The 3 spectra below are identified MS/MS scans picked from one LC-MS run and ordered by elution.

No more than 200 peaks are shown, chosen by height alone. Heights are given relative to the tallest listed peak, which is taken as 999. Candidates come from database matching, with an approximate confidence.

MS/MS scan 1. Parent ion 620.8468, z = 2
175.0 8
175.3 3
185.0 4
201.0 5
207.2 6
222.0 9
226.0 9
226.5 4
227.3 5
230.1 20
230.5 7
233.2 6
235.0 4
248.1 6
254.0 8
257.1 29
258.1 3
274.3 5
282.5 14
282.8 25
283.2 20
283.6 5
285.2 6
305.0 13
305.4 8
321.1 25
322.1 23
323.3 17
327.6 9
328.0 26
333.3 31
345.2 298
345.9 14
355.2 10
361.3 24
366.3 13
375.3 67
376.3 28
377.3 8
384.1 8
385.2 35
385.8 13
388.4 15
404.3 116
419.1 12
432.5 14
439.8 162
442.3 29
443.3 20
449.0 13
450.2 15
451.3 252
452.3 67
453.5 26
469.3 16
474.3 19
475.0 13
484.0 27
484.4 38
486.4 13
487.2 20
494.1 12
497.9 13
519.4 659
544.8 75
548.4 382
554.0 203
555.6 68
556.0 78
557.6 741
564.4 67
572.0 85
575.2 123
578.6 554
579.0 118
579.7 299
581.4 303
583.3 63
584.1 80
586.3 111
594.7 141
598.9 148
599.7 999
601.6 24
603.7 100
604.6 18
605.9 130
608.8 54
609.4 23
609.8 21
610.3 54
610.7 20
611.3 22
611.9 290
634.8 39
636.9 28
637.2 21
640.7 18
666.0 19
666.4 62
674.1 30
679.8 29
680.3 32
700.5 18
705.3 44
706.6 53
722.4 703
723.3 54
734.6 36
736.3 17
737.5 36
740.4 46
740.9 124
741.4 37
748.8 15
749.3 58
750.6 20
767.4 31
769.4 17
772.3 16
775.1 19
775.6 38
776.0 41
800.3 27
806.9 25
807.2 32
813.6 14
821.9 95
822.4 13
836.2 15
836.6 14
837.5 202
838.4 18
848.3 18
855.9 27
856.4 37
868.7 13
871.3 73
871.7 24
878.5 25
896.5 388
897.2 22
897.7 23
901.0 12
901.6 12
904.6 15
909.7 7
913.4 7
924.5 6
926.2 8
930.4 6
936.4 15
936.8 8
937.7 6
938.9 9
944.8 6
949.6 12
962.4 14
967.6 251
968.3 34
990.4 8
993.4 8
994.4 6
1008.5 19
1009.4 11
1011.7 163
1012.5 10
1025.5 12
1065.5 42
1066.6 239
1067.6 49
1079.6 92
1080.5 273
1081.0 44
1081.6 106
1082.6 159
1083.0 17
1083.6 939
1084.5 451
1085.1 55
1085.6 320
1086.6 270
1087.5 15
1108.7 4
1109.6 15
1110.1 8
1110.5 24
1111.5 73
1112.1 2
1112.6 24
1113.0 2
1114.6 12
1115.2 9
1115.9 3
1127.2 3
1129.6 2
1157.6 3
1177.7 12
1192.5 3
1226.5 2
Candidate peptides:
#1 (tmtpro)-VDFTEAVR (99%)
Fragment ions:
345.2 → y(3) +AVR
722.4 → y(6) +FTE
837.5 → y(7) +D
404.3 → b(1) +(tmtpro)-V
519.4 → b(2) +D
666.4 → b(3) +F
767.4 → b(4) +T
896.5 → b(5) +E
967.6 → b(6) +A
1066.6 → b(7) +V
878.5 → b(5)-H2O
611.9 → parent-H2O++
723.3 → y(6) M+1
838.4 → y(7) M+1
1067.6 → b(7) M+1

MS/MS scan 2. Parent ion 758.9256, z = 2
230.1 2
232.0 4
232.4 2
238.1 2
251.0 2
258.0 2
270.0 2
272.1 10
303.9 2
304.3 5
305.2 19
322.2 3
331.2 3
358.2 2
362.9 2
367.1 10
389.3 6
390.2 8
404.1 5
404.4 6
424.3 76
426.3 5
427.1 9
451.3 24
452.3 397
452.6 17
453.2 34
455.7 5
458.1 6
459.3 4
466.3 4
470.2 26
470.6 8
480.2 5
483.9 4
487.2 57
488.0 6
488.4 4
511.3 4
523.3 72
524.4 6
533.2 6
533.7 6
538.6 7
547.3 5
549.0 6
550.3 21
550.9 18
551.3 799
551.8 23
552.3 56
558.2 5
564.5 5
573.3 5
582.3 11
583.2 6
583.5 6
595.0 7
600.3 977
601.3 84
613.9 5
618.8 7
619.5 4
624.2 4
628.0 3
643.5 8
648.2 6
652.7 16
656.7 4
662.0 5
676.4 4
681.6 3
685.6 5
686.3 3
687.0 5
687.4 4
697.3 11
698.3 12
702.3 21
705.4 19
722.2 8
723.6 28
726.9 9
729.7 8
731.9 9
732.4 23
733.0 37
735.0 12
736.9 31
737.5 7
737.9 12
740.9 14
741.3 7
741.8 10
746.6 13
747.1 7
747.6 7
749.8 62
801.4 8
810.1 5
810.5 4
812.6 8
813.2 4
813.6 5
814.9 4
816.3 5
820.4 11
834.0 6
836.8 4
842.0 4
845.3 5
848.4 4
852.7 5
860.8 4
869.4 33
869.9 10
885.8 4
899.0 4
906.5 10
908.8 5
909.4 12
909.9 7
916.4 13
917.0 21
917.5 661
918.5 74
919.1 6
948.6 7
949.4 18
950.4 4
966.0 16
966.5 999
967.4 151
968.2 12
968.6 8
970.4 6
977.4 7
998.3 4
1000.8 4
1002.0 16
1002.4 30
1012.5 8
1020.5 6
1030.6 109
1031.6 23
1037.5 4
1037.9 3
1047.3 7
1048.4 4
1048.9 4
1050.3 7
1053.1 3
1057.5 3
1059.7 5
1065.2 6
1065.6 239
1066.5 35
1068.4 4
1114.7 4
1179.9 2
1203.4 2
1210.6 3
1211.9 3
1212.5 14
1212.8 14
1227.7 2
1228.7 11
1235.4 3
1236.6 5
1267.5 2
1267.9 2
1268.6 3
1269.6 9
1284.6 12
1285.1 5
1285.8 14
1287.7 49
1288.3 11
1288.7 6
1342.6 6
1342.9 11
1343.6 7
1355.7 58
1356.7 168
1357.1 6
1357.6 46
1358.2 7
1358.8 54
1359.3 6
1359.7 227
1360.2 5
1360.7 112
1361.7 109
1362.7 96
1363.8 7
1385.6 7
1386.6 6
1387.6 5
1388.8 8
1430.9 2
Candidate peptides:
#1 (tmtpro)-FVPGPDLPTGGR (99%)
Fragment ions:
487.2 → y(5)
600.3 → y(6) +L
869.4 → y(9) +GPD
966.5 → y(10) +P
1065.6 → y(11) +V
452.3 → b(1) +(tmtpro)-F
551.3 → b(2) +V
917.5 → b(6)
1030.6 → b(7) +L
470.2 → y(5)-NH3
424.3 → a(1)
523.3 → a(2)
749.8 → parent-H2O++
488.0 → y(5) M+1
601.3 → y(6) M+1
918.5 → b(6) M+1
967.4 → y(10) M+1
1031.6 → b(7) M+1
1066.5 → y(11) M+1

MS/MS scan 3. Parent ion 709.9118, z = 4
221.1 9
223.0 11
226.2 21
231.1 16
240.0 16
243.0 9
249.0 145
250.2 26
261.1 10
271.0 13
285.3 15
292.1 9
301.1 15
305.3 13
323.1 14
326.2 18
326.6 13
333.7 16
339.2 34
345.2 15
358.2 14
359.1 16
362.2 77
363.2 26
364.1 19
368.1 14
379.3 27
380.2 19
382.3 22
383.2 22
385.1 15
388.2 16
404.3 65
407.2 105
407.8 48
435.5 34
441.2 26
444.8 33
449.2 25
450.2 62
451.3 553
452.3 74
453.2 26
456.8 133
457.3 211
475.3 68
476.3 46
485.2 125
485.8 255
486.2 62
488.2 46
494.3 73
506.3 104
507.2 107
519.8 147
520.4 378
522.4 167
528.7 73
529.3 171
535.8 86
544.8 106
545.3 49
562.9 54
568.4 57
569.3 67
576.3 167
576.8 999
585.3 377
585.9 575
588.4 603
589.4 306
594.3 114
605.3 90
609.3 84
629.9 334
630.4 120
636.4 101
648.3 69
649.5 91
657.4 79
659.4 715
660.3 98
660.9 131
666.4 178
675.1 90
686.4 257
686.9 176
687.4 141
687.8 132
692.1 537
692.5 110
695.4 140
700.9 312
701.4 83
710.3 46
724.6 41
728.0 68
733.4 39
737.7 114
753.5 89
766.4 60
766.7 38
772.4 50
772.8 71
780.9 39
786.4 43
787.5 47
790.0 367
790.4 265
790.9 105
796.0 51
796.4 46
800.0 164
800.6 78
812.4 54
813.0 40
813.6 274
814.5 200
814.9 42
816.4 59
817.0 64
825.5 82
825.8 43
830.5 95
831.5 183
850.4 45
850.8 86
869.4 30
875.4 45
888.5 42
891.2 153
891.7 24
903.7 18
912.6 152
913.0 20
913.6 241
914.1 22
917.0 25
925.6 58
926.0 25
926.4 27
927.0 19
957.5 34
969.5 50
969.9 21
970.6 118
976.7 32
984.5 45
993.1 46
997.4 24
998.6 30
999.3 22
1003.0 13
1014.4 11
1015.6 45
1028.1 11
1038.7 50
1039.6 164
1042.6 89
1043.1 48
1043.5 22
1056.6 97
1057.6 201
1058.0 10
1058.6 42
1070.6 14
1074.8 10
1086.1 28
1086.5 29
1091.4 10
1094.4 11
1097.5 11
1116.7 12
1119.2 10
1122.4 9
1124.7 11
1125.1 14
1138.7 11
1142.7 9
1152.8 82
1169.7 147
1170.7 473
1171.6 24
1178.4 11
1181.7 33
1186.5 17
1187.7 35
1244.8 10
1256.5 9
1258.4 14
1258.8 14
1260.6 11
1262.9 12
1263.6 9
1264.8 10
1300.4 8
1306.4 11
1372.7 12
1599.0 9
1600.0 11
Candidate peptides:
#1 (tmtpro)-VLGQGEVTVALQVTVDAVSGSAK(tmtpro) (99%)
Fragment ions:
451.3 → y(1) +K(tmtpro)
522.4 → y(2) +A
609.3 → y(3) +S
666.4 → y(4) +G
753.5 → y(5) +S
1038.7 → y(8) +DAV
519.8 → y(8)++
733.4 → y(12)++
790.0 → y(13)++ +L
825.5 → y(14)++ +A
925.6 → y(16)++ +TV
1039.6 → y(18)++ +EV
404.3 → b(1) +(tmtpro)-V
888.5 → b(6)
1187.7 → b(9) +VTV
629.9 → b(10)++ +A
686.4 → b(11)++ +L
800.0 → b(13)++ +QV
850.8 → b(14)++ +T
1042.6 → b(18)++
649.5 → y(4)-NH3
969.5 → b(7)-H2O
970.6 → b(7)-NH3
1169.7 → b(9)-H2O
1170.7 → b(9)-NH3
891.2 → b(15)-H2O++
452.3 → y(1) M+1
1171.6 → b(9)-NH3 M+1

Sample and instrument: Organism: Streptomyces formicae. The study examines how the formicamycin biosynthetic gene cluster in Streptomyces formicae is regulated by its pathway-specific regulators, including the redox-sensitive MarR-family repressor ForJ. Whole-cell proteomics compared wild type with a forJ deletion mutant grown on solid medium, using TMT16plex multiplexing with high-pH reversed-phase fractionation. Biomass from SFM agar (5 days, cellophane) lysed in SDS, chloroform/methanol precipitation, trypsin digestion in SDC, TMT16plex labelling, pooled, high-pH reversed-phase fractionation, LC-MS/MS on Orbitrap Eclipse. For digestion, trypsin was used. Acquired on Orbitrap Eclipse with CID. Expect fragment mass errors of up to 0.5 m/z.